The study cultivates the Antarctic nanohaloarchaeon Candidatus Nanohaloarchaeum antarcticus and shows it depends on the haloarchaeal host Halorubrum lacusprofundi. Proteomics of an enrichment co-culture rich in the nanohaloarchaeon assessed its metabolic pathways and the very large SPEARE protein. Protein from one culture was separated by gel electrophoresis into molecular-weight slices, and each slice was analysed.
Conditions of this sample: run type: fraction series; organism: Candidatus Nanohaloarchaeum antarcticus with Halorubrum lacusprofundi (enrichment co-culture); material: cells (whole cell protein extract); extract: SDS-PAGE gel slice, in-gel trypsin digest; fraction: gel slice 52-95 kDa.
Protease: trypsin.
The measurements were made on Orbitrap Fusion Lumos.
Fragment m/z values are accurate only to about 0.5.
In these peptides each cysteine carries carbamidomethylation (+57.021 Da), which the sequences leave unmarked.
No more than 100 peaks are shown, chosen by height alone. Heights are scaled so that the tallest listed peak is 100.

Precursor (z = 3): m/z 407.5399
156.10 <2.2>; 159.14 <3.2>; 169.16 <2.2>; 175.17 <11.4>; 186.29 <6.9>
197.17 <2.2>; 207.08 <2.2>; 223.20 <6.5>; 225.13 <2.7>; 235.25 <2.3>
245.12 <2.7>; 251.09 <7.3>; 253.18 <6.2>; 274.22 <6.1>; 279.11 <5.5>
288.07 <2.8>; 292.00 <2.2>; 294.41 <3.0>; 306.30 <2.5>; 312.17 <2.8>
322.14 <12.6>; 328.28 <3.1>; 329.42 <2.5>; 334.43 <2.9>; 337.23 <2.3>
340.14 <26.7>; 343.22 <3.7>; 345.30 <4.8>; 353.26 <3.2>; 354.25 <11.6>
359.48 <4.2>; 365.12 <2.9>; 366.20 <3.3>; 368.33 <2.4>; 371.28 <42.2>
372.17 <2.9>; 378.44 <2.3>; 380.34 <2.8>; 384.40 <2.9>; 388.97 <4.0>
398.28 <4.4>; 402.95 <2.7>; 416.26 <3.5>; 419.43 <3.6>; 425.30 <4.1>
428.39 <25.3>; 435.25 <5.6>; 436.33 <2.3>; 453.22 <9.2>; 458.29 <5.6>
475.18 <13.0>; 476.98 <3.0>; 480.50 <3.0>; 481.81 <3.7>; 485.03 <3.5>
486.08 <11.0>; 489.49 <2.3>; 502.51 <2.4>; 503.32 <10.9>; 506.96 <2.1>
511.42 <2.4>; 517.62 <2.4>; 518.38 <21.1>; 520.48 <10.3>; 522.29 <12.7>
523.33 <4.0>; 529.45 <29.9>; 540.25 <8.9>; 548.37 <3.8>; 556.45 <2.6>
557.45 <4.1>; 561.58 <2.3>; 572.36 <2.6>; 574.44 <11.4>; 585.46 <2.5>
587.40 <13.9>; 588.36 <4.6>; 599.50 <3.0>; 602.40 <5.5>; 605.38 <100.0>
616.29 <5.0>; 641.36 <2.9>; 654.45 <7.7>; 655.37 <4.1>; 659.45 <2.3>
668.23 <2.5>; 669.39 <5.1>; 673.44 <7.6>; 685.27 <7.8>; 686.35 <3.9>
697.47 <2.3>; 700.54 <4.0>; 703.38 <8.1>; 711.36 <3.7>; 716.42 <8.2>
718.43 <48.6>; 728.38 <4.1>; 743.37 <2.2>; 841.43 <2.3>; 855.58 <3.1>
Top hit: YSDHISFPVR - confident, 99%
Formula: C56H81N15O16
Theoretical neutral mass: 1219.5986 Da
Share of listed intensity explained: 51%
Bond coverage: 9 of 9
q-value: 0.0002
Observed mass: 1219.598 Da
Order not shown by the fragments: none
Fragment ions: {"175.17": "y1", "251.09": "b2", "274.22": "y2", "354.25": "y3-NH3", "366.20": "b3", "371.28": "y3", "372.17": "y3 isotope", "428.39": "y7^2", "486.08": "y8^2", "503.32": "b4", "518.38": "y4", "520.48": "y9-H2O^2", "529.45": "y9^2", "587.40": "y5-H2O", "605.38": "y5", "616.29": "b5", "703.38": "b6", "718.43": "y6", "855.58": "y7"}